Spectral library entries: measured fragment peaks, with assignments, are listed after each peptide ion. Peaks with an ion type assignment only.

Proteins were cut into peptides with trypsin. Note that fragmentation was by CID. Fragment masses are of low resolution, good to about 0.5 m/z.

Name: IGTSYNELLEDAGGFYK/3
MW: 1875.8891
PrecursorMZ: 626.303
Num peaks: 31
310.20 11 y2
439.79 16 b8++
496.34 47 b9++
500.24 9 y9++
514.33 23 y4
552.02 12 b10-H2O++
557.10 14 y10++
560.71 13 b10++
571.29 100 y5
572.33 34 y5 isotope
609.45 25 b11-H2O++
642.33 31 y6
643.42 9 y6 isotope
644.77 10 b12-H2O++
653.93 80 b12++
682.52 49 b13++
710.75 14 b14++
757.33 61 y7
758.39 21 y7 isotope
765.35 29 b7
784.31 14 b15++
866.10 41 b16++
878.45 57 b8
879.41 24 b8 isotope
886.45 64 y8
887.44 27 y8 isotope
991.54 36 b9
992.48 20 b9 isotope
999.46 23 y9
1000.56 12 y9 isotope
1235.59 14 b11
Match confidence: high

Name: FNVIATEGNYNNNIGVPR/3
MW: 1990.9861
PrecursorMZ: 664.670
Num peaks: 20
262.13 8 b2
272.12 31 y2
361.15 9 b3
428.28 51 y4
474.35 9 b4
541.41 11 y5
545.37 10 b5
609.48 15 y11++
637.46 9 y6-H2O
646.45 55 b6
655.60 62 y6
674.05 8 y12++
724.67 24 y13++
758.41 7 b7-NH3
760.05 36 y14++
783.09 95 b14++
816.63 19 y15++
861.15 100 b16++
883.54 13 y8
946.52 9 b9
Match confidence: high